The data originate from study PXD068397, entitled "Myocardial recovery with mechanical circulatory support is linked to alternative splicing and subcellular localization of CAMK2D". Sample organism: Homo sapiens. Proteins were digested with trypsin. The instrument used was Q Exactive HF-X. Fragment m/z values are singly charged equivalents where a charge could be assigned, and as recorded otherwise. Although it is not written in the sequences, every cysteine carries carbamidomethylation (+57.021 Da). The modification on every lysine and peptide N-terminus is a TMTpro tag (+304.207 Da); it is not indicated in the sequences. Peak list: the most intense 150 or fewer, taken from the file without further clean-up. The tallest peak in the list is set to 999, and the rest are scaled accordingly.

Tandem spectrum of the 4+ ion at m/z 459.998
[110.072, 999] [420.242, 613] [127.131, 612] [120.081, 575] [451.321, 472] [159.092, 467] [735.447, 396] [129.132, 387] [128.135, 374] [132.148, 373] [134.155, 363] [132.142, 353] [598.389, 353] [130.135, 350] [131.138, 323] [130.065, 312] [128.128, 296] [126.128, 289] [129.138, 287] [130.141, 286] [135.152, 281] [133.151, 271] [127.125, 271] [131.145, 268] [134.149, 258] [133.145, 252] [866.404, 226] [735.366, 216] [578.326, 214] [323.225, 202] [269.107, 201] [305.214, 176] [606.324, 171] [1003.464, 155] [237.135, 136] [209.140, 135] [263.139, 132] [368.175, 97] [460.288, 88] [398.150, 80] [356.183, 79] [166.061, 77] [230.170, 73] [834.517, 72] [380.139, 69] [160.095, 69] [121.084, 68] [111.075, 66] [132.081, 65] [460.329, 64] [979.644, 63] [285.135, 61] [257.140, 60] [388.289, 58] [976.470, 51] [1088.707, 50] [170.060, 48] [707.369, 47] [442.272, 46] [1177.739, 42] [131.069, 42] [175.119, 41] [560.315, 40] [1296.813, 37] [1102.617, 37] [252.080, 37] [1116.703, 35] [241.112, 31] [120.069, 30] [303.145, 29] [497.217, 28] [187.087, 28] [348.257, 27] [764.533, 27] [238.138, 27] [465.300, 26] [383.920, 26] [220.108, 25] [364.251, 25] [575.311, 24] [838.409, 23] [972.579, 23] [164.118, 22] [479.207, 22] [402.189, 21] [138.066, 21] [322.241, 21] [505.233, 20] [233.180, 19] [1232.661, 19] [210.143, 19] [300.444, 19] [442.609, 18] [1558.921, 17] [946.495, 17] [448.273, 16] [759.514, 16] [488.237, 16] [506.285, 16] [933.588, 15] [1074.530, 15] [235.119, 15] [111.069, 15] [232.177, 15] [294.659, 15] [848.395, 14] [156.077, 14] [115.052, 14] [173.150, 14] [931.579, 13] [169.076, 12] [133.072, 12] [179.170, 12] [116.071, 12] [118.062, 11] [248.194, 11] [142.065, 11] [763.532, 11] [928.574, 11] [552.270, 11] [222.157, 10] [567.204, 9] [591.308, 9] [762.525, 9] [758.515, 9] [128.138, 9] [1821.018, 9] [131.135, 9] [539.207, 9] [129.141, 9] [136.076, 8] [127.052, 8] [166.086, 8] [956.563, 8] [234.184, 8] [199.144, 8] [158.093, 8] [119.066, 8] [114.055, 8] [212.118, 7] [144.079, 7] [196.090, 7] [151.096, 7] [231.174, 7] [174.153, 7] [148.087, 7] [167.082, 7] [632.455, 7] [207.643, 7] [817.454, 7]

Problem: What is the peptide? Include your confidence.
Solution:
1. DWEMHVHFK	0.99

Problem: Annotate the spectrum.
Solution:
mz,ion
110.072,immonium H
111.075,immonium H iso1
120.081,immonium F
121.084,immonium F iso1
126.128,reporter
127.125,reporter
127.131,reporter
128.128,reporter
128.135,reporter
128.138,reporter
129.132,reporter
129.138,reporter
129.141,reporter
130.135,reporter
130.141,reporter
131.135,reporter
131.138,reporter
131.145,reporter
132.142,reporter
132.148,reporter
133.145,reporter
133.151,reporter
134.149,reporter
134.155,reporter
135.152,reporter
159.092,immonium W
160.095,immonium W iso1
209.140,HV-CO internal
210.143,HV-CO internal iso1
237.135,HV internal
238.138,HV internal iso1
241.112,MH-CO internal
257.140,HF-CO internal
269.107,MH internal
285.135,HF internal
305.214,whole tag
368.175,MHV internal
380.139,EMH-H2O internal
398.150,EMH internal
420.242,b(1)
451.321,y(1)
497.217,EMHV internal
505.233,MHVH internal
578.326,a(2)
598.389,y(2)
606.324,b(2)
707.369,a(3)
735.366,b(3)
735.447,y(3)
834.517,y(4)
838.409,a(4)
848.395,b(4)-H2O
866.404,b(4)
1003.464,b(5)
1102.617,y(6)

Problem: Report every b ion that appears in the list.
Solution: b1, b2, b3, b4 and b5.

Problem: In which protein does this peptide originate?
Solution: Vesicular integral-membrane protein VIP36 (LMAN2, Q12907), residues 111 to 119.

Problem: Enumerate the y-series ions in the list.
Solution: y1, y2, y3, y4 and y6.

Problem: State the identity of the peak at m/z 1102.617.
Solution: mz=1102.617; ion=y(6); description=the last 6 residues (MHVHFK), charge 1+